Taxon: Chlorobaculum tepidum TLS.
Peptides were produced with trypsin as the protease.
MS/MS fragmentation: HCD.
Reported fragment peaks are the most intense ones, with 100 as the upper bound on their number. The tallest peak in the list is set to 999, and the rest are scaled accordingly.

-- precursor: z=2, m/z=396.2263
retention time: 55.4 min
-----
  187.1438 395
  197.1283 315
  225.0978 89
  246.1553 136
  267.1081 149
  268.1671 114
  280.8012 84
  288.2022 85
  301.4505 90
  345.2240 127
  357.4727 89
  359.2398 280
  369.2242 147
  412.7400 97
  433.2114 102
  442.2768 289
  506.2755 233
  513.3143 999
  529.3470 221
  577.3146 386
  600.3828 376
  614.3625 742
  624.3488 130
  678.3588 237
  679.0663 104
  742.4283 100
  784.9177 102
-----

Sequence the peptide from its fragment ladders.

For precursor m/z 396.2263 and charge 2+: neutral mass 790.438 Da.

y-ion ladder, read starting at the C-terminus, from H2O plus a proton (19.018):
y2 246.1553: +227.1375 = a gap that fits A + R, or L/I + N, or Q + V (order open)
y3 359.2398: +113.0845 = L/I
y4 506.2755: +147.0357 = M(+15.99)
y5 577.3146: +71.0391 = A
y6 678.3588: +101.0442 = T
Beyond the last y ion, up to the whole peptide (MH+): 113.09 = L/I

Partial sequence: LTAM(ox)L[227.1375 Da]. Mass does not tell L from I, so L stands for either.

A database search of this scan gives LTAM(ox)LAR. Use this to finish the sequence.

The gap of 227.1375 is AR, calculated 227.138.
Calculated mass 790.437 Da; observed 790.438 Da.

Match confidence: high, 99%
Peak annotations: a2+ (187.1438); b2-H2O+ (197.1283); y2+ (246.1553); b3-H2O+ (268.1671); y3+ (359.2398); b4+ (433.2114); y4-CH4SO+ (442.2768); y4+ (506.2755); y5-CH4SO+ (513.3143); y5+ (577.3146); y6-CH4SO+ (614.3625); y6+ (678.3588)